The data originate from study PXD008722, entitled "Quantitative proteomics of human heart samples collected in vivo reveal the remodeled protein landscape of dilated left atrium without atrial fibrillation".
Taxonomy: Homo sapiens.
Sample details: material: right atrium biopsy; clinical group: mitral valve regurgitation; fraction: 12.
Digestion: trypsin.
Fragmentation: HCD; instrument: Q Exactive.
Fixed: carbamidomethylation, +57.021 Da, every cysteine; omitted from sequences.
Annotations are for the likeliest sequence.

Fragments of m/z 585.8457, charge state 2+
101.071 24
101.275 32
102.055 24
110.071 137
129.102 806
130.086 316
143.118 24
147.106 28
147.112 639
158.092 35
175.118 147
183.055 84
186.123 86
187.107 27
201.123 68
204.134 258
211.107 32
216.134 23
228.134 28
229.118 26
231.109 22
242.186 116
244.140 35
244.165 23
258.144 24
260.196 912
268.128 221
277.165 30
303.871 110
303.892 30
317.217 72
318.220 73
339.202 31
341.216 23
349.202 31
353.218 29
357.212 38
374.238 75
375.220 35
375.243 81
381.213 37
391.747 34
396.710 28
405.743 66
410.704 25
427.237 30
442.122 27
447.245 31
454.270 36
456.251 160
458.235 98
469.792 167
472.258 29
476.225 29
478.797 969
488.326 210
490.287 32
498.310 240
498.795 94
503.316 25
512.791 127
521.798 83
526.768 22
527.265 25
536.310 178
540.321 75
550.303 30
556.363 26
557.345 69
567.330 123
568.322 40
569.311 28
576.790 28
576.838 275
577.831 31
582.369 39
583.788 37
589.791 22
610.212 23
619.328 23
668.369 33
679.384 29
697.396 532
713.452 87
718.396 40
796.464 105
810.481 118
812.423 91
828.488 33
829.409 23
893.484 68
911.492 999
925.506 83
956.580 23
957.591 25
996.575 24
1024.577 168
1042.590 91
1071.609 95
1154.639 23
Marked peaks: 147.112 is y1; 260.196 is y2; 375.220 is y3; 503.316 is y4; 713.452 is y6; 956.580 is y8; 478.797 is y8^2; 1071.609 is y9; 536.310 is y9^2; 458.235 is b4; 668.369 is b6; 796.464 is b7; 911.492 is b8; 456.251 is b8^2; 1024.577 is b9; 512.791 is b9^2; 129.102 is y1-H2O; 130.086 is y1-NH3; 242.186 is y2-H2O; 357.212 is y3-H2O; 469.792 is y8-H2O^2; 893.484 is b8-H2O; 447.245 is b8-H2O^2; 187.107 is a2; 996.575 is a9; 576.838 is precursor-H2O^2; 201.123 is int(DL-CO); 229.118 is int(DL); 244.140 is int(SR); 957.591 is y8 iso1
Peptide call: VN[Deamidated]SRPIKDLK
Estimated probability: 99%
Modifications: deamidation on N2
Elemental formula: C51H91N15O16
Calculated monoisotopic mass: 1169.6768 Da
Explained intensity: 60%
Backbone bonds with an ion: 7 of 9
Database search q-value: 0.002
Protein: Titin (TTN, Q8WZ42)
Position in protein: 15261-15270
Protein's organism: Homo sapiens
Neutral mass: 1169.677 Da
Residues the ladder does not order: S3-R4, P5-I6